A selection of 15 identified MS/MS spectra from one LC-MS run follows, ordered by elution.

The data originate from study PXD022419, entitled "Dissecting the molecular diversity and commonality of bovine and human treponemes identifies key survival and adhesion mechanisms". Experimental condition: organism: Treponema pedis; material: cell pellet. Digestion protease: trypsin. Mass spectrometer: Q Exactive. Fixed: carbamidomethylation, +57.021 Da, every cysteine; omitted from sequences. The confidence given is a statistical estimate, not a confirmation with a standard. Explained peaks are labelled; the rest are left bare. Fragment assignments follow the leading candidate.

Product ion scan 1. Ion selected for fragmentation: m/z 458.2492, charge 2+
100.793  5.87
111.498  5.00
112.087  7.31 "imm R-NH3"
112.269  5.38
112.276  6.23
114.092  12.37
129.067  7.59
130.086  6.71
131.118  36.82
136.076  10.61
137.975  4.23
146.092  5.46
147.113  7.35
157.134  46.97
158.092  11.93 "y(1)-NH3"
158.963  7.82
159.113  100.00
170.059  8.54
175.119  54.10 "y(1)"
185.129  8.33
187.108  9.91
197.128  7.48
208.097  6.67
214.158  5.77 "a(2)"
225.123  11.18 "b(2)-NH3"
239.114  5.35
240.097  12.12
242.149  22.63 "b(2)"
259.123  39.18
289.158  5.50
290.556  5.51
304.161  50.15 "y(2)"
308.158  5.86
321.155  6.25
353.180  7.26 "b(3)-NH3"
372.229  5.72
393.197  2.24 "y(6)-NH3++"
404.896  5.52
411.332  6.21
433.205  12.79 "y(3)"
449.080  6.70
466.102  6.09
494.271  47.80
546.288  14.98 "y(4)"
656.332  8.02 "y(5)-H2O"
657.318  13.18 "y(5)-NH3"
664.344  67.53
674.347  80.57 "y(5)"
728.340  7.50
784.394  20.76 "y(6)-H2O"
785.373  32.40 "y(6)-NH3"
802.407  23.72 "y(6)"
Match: IQQLEER (high, 99%)
Intensity explained: 41%
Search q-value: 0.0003
From protein: Lipopolysaccharide biosynthesis protein (TPE_1068, S6A8C0)
Residues: 221-227

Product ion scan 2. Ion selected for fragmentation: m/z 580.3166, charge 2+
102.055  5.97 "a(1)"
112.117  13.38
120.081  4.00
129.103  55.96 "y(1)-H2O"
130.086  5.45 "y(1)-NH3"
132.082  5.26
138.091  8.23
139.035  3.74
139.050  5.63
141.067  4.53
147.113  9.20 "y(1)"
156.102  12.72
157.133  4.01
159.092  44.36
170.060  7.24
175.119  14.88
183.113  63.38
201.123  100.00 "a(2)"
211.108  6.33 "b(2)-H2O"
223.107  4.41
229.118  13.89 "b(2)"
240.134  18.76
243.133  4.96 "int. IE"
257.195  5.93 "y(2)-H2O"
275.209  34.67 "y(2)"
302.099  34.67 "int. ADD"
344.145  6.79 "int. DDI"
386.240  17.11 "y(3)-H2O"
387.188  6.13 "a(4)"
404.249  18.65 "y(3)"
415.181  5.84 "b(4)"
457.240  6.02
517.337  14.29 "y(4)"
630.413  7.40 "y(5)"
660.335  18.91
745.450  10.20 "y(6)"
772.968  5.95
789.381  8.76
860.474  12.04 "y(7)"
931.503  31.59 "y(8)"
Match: EVADDIIEKK (high, 99%)
Intensity explained: 62%
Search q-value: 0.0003
From protein: Pyruvate, phosphate dikinase (ppdK, S6A7V9)
Residues: 740-749

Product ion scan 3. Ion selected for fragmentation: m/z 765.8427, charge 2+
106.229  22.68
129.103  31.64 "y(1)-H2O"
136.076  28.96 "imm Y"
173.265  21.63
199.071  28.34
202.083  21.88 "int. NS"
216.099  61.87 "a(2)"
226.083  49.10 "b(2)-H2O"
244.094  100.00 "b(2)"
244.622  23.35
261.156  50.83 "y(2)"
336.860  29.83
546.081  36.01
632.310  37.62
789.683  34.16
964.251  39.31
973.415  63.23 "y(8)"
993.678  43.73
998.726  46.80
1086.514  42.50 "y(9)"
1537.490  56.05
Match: NENSITTSMEYNK (fairly high, 90%)
Intensity explained: 52%
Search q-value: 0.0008
From protein: Urocanate hydratase (hutU, S5ZXF6)
Residues: 634-646

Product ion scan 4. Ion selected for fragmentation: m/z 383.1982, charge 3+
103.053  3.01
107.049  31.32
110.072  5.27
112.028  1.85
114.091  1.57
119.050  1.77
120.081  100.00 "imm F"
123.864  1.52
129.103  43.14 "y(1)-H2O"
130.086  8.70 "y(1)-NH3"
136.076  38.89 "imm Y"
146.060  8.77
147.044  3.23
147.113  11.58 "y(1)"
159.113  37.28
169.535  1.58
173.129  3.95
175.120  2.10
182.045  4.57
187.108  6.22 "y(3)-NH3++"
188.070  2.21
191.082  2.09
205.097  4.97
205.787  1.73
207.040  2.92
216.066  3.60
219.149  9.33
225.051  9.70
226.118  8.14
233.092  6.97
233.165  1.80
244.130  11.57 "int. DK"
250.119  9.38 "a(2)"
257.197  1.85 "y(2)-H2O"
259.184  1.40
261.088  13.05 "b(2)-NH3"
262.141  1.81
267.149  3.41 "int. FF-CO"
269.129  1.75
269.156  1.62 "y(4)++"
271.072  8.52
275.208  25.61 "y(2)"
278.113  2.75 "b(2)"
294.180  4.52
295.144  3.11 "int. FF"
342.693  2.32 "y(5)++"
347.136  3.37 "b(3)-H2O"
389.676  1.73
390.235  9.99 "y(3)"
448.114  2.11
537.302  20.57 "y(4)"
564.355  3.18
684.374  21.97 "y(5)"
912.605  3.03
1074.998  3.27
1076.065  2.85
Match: NYSVFFDKK (high, 99%)
Intensity explained: 63%
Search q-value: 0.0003
From protein: Lipoprotein (TPE_0843, S6A875)
Residues: 130-138

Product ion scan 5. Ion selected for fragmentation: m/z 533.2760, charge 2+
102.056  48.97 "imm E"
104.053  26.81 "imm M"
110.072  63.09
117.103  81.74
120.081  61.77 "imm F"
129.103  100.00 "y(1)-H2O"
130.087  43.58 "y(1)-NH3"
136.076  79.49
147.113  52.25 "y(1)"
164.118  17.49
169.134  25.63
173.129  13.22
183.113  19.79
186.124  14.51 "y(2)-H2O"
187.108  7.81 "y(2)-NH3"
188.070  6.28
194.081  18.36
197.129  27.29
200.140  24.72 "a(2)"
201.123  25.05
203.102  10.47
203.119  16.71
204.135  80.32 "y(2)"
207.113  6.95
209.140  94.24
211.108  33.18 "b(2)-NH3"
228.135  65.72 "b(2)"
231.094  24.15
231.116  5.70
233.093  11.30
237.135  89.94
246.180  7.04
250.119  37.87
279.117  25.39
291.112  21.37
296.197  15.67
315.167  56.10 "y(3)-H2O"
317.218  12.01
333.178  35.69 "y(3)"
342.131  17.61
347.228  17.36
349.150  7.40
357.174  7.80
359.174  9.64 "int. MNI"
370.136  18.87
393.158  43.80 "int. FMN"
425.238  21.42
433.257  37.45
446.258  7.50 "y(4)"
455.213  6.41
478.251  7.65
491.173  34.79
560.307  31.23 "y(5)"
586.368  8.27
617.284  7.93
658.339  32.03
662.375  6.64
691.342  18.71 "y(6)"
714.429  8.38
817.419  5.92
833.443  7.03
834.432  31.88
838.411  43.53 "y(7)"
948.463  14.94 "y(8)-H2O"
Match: VQFMNIEGK (high, 99%)
Intensity explained: 44%
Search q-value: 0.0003
From protein: Peptide deformylase (def, S5ZXH2)
Residues: 99-107

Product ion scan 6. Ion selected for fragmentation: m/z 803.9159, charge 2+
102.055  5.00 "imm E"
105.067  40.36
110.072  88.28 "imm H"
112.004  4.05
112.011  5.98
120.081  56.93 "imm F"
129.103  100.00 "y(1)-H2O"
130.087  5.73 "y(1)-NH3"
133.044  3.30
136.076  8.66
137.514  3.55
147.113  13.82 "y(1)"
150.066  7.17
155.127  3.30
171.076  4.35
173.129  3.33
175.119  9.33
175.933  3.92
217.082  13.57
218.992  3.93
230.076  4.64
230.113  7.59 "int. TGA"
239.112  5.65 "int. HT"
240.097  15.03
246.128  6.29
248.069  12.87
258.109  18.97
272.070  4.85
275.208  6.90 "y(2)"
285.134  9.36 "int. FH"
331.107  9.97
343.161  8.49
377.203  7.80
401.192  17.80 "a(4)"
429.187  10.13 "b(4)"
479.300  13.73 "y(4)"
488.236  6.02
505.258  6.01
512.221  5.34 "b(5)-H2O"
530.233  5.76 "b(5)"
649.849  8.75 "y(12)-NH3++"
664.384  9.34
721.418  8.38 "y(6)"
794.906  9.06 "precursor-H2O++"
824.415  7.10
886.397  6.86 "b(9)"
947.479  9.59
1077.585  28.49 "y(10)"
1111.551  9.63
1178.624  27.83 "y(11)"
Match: GSFHTGALDLEGFKK (fairly high, 90%)
Intensity explained: 64%
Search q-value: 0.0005
From protein: Thioredoxin (TPE_1980, S6A8U8)
Residues: 183-197

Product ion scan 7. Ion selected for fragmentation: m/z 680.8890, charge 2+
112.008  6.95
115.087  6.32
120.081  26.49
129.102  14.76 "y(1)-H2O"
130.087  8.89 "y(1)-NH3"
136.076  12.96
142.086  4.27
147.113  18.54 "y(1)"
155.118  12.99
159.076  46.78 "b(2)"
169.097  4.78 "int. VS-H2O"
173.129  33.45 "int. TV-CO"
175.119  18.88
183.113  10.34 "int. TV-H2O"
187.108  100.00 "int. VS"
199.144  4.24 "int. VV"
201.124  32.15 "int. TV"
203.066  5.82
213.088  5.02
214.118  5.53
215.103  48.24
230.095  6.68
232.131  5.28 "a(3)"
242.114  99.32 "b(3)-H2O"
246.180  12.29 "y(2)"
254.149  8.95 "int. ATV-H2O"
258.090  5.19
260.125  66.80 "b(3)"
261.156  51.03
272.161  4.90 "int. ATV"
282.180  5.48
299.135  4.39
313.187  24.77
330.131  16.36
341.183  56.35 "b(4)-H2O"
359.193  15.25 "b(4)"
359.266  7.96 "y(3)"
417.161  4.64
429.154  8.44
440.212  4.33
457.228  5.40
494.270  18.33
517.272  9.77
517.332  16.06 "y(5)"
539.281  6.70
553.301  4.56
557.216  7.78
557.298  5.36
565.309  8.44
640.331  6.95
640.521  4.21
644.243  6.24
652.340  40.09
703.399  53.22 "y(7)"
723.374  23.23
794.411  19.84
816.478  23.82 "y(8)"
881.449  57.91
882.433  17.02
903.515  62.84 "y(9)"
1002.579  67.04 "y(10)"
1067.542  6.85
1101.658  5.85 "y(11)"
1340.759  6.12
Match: SATVVSIGEGTLVK (high, 99%)
Intensity explained: 59%
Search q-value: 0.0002
From protein: Cyclic nucleotide-binding protein (TPE_0756, S5ZL05)
Residues: 371-384
Probably mixed in: DVDSPCGNQSVSAASAAFTR, 3+, precursor 680.64. Ions: 175.119: y(1), 215.103: b(2), 330.131: b(3), 417.161: b(4), 494.270: y(4), 565.309: y(5), 652.340: y(6), 723.374: y(7), 794.411: y(8), 881.449: y(9), 1067.542: y(11)

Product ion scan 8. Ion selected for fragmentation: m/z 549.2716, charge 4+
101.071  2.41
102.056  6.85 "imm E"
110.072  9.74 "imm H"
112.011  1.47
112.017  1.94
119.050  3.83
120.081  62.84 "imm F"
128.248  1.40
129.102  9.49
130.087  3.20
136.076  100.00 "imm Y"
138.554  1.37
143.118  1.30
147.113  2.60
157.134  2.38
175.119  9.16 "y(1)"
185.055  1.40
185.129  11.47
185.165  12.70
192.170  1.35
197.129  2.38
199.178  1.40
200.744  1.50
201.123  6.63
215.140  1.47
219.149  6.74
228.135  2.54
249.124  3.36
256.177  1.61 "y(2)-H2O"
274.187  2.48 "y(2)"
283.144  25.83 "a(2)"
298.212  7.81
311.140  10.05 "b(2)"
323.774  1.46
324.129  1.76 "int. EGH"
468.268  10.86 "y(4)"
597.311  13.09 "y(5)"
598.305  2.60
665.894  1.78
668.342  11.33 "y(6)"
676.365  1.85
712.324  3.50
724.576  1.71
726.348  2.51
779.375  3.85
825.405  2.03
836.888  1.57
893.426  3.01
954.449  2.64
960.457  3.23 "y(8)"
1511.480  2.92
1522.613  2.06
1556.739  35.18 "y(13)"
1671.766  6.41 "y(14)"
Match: YFVIDVREPDEYAEGHVR (high, 99%)
Intensity explained: 71%
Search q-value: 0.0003
From protein: Rhodanese-like protein (TPE_1762, S6A497)
Residues: 19-36

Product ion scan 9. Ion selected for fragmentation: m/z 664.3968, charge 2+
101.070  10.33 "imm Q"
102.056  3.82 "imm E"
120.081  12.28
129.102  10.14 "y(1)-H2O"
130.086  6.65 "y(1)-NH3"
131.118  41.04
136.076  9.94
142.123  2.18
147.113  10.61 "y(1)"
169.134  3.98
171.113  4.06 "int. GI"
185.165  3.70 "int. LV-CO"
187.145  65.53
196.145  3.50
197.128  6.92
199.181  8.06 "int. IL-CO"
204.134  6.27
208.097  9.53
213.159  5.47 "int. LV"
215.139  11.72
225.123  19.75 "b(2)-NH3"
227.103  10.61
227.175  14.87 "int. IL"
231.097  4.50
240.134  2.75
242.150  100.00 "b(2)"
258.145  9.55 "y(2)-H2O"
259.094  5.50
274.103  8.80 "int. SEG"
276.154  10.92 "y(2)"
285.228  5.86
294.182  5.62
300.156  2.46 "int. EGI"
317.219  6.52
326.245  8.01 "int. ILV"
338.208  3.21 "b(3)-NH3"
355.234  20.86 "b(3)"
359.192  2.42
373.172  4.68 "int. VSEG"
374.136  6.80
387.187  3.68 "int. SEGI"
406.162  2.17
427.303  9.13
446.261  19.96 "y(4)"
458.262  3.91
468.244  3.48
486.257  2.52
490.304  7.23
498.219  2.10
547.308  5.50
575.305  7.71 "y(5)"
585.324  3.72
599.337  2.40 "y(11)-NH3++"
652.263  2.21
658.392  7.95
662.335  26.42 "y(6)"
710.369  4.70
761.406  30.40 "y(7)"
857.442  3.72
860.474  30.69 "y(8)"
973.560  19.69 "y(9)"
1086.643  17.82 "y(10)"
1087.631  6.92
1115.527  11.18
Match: LQILVVSEGIEK (high, 99%)
Intensity explained: 59%
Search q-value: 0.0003
From protein: Lipoprotein (TPE_0843, S6A875)
Residues: 84-95
Probably mixed in: TIEEFYTELGK, 2+, precursor 665.34. Ions: 204.134: y(2), 215.139: b(2), 317.219: y(3), 547.308: y(5), 710.369: y(6), 857.442: y(7), 1115.527: y(9)

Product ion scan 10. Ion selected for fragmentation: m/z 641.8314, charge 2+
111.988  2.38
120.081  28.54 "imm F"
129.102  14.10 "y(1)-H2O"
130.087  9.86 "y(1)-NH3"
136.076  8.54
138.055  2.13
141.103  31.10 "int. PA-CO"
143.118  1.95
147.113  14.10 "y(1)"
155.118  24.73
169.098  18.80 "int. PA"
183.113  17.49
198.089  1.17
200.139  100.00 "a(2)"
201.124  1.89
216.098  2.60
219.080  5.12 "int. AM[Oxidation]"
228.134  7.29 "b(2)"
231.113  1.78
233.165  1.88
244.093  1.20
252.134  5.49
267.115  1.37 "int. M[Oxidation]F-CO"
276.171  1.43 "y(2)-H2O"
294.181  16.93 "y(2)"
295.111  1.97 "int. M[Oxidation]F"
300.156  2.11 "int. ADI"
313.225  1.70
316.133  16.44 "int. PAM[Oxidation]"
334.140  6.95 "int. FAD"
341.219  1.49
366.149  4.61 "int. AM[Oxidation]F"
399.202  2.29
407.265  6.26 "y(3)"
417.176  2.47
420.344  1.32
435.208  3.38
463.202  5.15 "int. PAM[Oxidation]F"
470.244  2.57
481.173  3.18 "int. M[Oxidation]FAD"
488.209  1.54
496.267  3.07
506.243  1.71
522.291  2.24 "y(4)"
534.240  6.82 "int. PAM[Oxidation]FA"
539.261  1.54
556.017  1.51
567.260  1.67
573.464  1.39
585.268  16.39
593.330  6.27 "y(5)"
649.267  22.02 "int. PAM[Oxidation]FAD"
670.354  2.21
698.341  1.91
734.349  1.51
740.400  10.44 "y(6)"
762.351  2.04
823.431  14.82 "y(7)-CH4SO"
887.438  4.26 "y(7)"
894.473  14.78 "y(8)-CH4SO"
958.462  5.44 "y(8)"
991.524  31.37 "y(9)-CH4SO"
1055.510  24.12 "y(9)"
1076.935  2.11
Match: NIPAM[Oxidation]FADIFK (high, 99%)
Intensity explained: 78%
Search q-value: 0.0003
From protein: Amino acid carrier (TPE_1876, S5ZVM0)
Residues: 246-256

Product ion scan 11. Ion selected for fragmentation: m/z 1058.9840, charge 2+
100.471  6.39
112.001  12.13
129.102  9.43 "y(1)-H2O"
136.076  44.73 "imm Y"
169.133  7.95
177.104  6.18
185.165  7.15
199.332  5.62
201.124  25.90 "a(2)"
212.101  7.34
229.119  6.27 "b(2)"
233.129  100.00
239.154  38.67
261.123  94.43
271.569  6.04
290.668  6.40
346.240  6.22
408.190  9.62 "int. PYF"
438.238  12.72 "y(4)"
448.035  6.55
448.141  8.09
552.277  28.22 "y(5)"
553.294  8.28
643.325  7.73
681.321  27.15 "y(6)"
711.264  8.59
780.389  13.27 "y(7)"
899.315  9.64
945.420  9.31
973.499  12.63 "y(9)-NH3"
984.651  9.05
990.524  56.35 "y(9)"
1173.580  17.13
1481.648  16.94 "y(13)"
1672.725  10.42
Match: DIPYFSDCEPLVENSGFK (fairly high, 90%)
Intensity explained: 40%
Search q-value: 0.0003
From protein: Ribosome maturation factor RimP (rimP, S6A945)
Residues: 8-25

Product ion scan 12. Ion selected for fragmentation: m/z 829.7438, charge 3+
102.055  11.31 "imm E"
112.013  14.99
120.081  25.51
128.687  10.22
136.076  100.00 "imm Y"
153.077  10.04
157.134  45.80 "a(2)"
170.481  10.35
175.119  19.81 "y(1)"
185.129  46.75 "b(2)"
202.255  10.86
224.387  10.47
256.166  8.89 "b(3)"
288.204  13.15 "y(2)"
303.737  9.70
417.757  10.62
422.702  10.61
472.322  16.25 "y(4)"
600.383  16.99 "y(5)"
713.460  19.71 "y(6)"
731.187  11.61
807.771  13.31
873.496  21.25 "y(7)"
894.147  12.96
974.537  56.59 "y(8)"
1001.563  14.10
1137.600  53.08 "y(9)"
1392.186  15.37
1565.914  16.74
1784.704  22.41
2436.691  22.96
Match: ALAETEDYESQLYTCLQLALR (high, 99%)
Intensity explained: 63%
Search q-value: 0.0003
From protein: Band 7 domain-containing protein (TPE_1051, S5ZLU0)
Residues: 210-230

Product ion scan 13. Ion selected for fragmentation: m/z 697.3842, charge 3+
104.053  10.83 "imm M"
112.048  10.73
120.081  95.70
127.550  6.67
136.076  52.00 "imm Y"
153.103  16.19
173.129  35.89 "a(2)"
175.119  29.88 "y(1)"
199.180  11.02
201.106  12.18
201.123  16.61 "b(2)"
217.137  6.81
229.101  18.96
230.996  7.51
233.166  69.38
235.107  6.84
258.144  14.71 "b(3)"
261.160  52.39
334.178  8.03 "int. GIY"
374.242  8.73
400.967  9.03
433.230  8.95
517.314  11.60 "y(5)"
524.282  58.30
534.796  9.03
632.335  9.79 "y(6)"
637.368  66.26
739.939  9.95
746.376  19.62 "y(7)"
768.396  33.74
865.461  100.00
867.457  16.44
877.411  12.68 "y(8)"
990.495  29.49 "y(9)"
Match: SIGIYPIGSLVLMNDASLAR (fairly high, 90%)
Intensity explained: 28%
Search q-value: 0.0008
From protein: HD-GYP domain-containing protein (TPE_1180, S5ZU33)
Residues: 368-387
Probably mixed in: FLLLDAYSEGNPMITTFR, 3+, precursor 696.69. Ions: 261.160: b(2), 374.242: b(3), 524.282: y(4), 637.368: y(5), 865.461: y(7)

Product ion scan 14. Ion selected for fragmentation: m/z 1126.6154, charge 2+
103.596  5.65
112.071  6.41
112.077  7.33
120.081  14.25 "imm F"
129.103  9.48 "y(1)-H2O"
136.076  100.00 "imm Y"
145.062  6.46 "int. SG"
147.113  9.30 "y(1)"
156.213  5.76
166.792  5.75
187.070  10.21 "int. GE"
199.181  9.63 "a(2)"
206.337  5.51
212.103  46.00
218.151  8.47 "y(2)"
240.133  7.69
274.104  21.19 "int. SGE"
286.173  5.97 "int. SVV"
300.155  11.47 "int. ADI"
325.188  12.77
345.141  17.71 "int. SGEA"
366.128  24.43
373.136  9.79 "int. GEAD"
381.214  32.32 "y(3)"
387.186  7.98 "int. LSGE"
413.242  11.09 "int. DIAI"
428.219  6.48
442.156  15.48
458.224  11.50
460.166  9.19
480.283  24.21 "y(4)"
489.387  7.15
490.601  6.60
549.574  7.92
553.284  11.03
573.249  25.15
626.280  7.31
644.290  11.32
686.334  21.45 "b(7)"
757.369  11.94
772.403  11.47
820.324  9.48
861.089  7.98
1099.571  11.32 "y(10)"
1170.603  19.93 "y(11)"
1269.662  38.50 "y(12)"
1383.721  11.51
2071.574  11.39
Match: ILSGEADIAIVATNFASVVYAK (fairly high, 90%)
Intensity explained: 56%
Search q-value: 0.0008
From protein: Putative sulfonate/nitrate transport systemsubstrate-binding protein (TPE_0913, S6A889)
Residues: 68-89

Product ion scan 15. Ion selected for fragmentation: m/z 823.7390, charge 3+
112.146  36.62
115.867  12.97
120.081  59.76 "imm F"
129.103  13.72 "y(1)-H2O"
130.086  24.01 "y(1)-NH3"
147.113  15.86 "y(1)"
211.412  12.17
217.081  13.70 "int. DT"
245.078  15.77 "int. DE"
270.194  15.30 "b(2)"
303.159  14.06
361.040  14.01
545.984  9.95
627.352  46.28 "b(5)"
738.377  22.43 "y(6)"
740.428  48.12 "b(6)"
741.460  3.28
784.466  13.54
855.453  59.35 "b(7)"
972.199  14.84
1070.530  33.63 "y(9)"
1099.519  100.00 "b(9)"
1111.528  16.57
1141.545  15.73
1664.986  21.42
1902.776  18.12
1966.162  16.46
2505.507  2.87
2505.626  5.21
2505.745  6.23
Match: RLDELIDEDTQAFNAFMEALK (fairly high, 90%)
Intensity explained: 67%
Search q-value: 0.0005
From protein: Formiminotransferase-cyclodeaminase (TPE_0399, S5ZS57)
Residues: 76-96